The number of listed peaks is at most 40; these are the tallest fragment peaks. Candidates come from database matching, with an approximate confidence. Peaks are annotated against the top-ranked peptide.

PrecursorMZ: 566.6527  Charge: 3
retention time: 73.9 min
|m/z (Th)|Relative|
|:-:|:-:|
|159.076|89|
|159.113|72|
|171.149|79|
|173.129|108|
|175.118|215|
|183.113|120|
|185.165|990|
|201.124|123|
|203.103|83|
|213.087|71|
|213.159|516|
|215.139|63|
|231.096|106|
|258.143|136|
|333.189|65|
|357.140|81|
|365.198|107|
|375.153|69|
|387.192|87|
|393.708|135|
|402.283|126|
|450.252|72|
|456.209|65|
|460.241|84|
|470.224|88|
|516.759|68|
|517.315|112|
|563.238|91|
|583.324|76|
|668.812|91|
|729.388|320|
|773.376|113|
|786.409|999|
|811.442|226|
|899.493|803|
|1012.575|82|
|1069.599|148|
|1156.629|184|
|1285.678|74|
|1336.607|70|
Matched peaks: y1 175.118, y3 402.283, y6 729.388, y6^2+ 365.198, y7 786.409, y7^2+ 393.708, y8 899.493, y8^2+ 450.252, y9 1012.575, y10 1069.599, y11 1156.629, y12 1285.678, b2 213.159, a2 185.165, int. VT-28 173.129, int. VT-18 183.113, int. VT 201.124, int. TE-28 203.103, int. PD 213.087, int. TE 231.096, int. SGI 258.143, int. TESG 375.153
Peptide call: LVVTESGILGPDDVKR, probability 0.99
Modified residues: none
Calculated monoisotopic mass: 1696.9359 Da
Mass error: +0.2 ppm
Explained intensity: 78%
Backbone bonds with an ion: 10 of 15
Source protein: Indole-3-glycerol phosphate synthase (trpC, Q1LIH3)
Position in protein: 225-240
Organism: Cupriavidus metallidurans

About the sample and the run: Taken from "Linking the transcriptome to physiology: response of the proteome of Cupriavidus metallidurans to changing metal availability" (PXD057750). The sample derives from Cupriavidus metallidurans CH34. Protein cleavage by trypsin. Mass spectrometer: Orbitrap Exploris 480. Fragmentation method: HCD.